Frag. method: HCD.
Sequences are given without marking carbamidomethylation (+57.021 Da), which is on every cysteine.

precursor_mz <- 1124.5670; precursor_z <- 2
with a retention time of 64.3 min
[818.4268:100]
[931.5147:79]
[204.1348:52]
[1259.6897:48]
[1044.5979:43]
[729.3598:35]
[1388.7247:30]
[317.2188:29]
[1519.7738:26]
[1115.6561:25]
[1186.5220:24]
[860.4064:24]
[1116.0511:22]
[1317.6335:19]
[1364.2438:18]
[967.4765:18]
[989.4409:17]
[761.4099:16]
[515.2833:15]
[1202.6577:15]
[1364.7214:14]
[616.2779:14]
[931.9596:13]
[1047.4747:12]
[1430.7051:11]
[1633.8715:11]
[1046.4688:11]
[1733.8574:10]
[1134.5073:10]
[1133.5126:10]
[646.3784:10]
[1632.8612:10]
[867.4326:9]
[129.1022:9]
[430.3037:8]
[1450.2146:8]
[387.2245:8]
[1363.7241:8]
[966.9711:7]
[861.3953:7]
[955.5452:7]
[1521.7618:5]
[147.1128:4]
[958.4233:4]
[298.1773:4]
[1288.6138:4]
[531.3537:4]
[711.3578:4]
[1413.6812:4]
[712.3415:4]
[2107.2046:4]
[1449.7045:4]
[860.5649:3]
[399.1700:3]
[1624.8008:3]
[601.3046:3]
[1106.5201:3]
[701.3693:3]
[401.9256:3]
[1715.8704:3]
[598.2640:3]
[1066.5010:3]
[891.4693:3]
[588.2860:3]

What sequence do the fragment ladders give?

The precursor ion at m/z 1124.5670 carries charge 2+, so its neutral mass is 2247.119 Da.

The y-ion series, read from the C-terminus, with a start of 19.018 (water plus a proton):
y1 147.1128: +128.0950 = K
y2 204.1348: +57.0220 = G
y3 317.2188: +113.0840 = L/I
y4 430.3037: +113.0849 = L/I
y5 531.3537: +101.0500 = T
y6 646.3784: +115.0247 = D
y7 761.4099: +115.0315 = D
y8 818.4268: +57.0169 = G
y9 931.5147: +113.0879 = L/I
y10 1044.5979: +113.0832 = L/I
y12 1202.6577: +158.0598 = maybe A + S, or G + T; order not shown
y13 1259.6897: +57.0320 = G
y14 1388.7247: +129.0350 = E
y15 1519.7738: +131.0491 = M
y16 1632.8612: +113.0874 = L/I
MH+ minus the last y ion: 615.27 = unidentified residues

b series | from N-terminus | start H+ (1.007):
b? 616.2779: +615.2706 = unidentified residues
b? 729.3598: +113.0819 = L/I
b? 860.4064: +131.0466 = M
b? 989.4409: +129.0345 = E
b? 1046.4688: +57.0279 = G
b? 1133.5126: +87.0438 = S
b? 1317.6335: +184.1209 = maybe A + L/I; order not shown
b? 1430.7051: +113.0716 = L/I

Joining the ladders at b 1133.5126 and y 1044.5979: 71.02 = A

These singly charged ions give only part of the sequence: [615.2706 Da]LMEGSALLGDDTLLGK. L stands for leucine or isoleucine, which have the same mass.

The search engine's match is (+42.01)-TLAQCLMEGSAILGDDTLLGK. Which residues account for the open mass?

- (+42.01)-TLAQC(+57.02): calculated 615.269, observed 615.2706
Peptide mass: 2247.113 Da (calculated).

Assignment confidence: 0.99
Assignments:
ion	m/z
y1-18	129.1022
y1	147.1128
y2	204.1348
y3	317.2188
y4	430.3037
y5	531.3537
a5	588.2860
b5-18	598.2640
b5	616.2779
y6	646.3784
a6	701.3693
b6-18	711.3578
b6-17	712.3415
b6	729.3598
y7	761.4099
y8	818.4268
b7	860.4064
y9	931.5147
b8	989.4409
y10	1044.5979
b9	1046.4688
b9 M+1	1047.4747
prec-17(2+)	1116.0511
b10	1133.5126
b10 M+1	1134.5073
b11-18	1186.5220
y12	1202.6577
y13	1259.6897
b12	1317.6335
y14	1388.7247
b13-17	1413.6812
b13	1430.7051
y15	1519.7738
y16	1632.8612
y16 M+1	1633.8715